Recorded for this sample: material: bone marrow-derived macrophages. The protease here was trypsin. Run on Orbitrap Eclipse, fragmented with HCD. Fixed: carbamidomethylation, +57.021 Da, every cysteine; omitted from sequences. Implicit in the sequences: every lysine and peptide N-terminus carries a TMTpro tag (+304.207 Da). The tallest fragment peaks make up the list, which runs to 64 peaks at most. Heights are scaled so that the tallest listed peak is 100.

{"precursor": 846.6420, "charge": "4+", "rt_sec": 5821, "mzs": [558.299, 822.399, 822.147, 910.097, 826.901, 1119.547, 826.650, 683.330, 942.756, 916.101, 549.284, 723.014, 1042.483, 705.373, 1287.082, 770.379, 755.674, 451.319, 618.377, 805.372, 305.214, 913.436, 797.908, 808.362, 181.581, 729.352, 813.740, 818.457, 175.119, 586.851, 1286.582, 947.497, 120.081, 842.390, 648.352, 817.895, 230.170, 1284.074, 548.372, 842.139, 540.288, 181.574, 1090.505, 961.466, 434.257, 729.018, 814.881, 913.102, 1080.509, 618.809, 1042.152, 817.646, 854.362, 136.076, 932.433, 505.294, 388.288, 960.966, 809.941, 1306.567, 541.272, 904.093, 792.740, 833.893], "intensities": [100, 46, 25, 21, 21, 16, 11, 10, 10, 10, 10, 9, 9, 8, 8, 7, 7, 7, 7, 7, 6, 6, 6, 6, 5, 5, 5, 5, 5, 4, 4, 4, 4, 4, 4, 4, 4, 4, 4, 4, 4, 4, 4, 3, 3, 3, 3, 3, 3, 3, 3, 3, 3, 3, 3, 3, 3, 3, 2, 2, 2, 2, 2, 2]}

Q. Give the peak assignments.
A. 120.081: imm. F, 136.076: imm. Y, 175.119: y1, 305.214: tag ion, 434.257: b1, 540.288: y5-H2O, 541.272: y5-NH3, 549.284: b2, 558.299: y5, 618.809: y10++, 648.352: b3, 683.330: y11++, 705.373: b4, 755.674: y18+++, 770.379: y7, 818.457: b5, 822.147: prec-H3PO4++++, 822.399: prec-H3PO4++++ M+1, 833.893: y14++, 842.139: prec-H2O++++, 842.390: prec-NH3++++, 932.433: y16-H3PO4++, 942.756: b21+++, 947.497: b6, 960.966: b15-H3PO4++, 961.466: b15-H3PO4++ M+1, 1080.509: y9, 1119.547: b8

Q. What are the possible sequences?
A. EDVGLEGDFRS(ph)QTAEERYFPDPTQGR [95%] or EDVGLEGDFRSQT(ph)AEERYFPDPTQGR [5%]

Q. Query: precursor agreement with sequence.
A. The error is -1.1 ppm, given a calculated m/z of 846.6430.

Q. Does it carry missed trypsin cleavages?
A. Total missed: 2 (after R10 and R17).